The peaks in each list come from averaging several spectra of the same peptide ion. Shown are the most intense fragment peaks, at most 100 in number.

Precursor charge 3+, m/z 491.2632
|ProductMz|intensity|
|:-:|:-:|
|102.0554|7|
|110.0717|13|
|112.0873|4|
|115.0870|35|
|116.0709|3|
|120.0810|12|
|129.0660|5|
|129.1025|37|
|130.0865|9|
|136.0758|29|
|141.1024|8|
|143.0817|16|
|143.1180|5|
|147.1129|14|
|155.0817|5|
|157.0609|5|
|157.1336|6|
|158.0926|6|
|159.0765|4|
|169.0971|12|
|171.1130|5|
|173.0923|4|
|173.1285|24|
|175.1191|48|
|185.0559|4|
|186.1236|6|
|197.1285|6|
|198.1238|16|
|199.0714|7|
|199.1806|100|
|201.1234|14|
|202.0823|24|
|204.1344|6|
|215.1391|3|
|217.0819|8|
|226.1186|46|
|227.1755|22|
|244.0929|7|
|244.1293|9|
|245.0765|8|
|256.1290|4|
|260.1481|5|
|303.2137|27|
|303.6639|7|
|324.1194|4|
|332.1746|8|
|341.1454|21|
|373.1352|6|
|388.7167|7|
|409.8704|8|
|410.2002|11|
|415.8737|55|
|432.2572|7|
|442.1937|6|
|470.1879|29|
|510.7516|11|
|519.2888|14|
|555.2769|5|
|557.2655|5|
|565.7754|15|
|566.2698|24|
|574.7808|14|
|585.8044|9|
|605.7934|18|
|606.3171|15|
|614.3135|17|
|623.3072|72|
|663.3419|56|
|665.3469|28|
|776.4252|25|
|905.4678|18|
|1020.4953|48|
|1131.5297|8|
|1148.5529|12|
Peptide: IIPQDELGSSEKR
Probability correct: 0.99
Share of listed intensity explained: 65%
Backbone bonds with an ion: 11 of 12
From protein: Protein FdhE (fdhE, P13024)
Organism: Escherichia coli
Peaks accounted for:
| m/z | ion |
|---|---|
| 175.1191 | y1 +R |
| 303.2137 | y2 +K |
| 432.2572 | y3 +E |
| 519.2888 | y4 +S |
| 260.1481 | y4 2+ |
| 606.3171 | y5 +S |
| 303.6639 | y5 2+ |
| 663.3419 | y6 +G |
| 332.1746 | y6 2+ |
| 776.4252 | y7 +L |
| 388.7167 | y7 2+ |
| 905.4678 | y8 +E |
| 1020.4953 | y9 +D |
| 510.7516 | y9 2+ |
| 1148.5529 | y10 +Q |
| 574.7808 | y10 2+ |
| 623.3072 | y11 2+ +P |
| 415.8737 | y11 3+ |
| 227.1755 | b2 +II |
| 158.0926 | y1-NH3 |
| 1131.5297 | y10-NH3 |
| 565.7754 | y10-H2O 2+ |
| 566.2698 | y10-NH3 2+ |
| 199.1806 | a2 |
| 143.1180 | int LG-CO |
| 171.1130 | int LG |
| 198.1238 | int PQ-CO |
| 199.0714 | int SE-H2O |
| 217.0819 | int SE |
| 226.1186 | int PQ |
| 244.0929 | int QD |
| 245.0765 | int DE |
| 341.1454 | int PQD |
| 373.1352 | int QDE |
| 470.1879 | int PQDE |
| 102.0554 | Imm-E |
| 112.0873 | Imm-R-NH3 |

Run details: Taxonomy: Escherichia coli. Fragmentation method: HCD.